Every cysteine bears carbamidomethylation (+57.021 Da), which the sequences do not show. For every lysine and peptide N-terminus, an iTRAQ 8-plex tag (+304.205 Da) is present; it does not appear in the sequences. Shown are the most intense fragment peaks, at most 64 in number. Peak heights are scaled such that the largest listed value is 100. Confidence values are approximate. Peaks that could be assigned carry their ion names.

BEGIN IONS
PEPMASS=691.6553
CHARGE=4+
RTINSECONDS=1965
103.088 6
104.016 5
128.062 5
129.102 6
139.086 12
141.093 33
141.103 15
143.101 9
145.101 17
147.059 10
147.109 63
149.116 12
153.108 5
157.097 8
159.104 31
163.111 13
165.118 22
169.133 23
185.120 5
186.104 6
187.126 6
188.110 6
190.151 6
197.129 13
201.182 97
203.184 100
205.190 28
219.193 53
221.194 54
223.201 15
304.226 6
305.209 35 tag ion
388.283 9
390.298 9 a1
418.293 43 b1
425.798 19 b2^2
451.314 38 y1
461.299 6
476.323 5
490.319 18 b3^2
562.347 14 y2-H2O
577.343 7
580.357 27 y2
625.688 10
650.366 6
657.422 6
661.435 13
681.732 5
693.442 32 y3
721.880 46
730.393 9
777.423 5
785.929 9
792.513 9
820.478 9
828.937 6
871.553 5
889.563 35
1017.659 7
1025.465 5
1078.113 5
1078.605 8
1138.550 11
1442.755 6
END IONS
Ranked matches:
- LKECCEKPLLEK 0.99
Mods: only the fixed ones | Precursor mass error: -6.8 ppm | Intensity explained: 20% | Bond coverage: 6 of 11 | Protein match: Albumin (ALB, P02768) | Neutral mass: 2762.592 Da

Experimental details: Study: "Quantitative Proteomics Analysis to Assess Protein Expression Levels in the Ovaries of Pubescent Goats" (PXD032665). The sample analysed here came from Capra hircus. Recorded for this sample: strain: Anhui white goat; material: ovary; itraq mix: prepubertal and pubertal ovaries. Proteolytic enzyme: trypsin. Acquisition instrument: Q Exactive HF.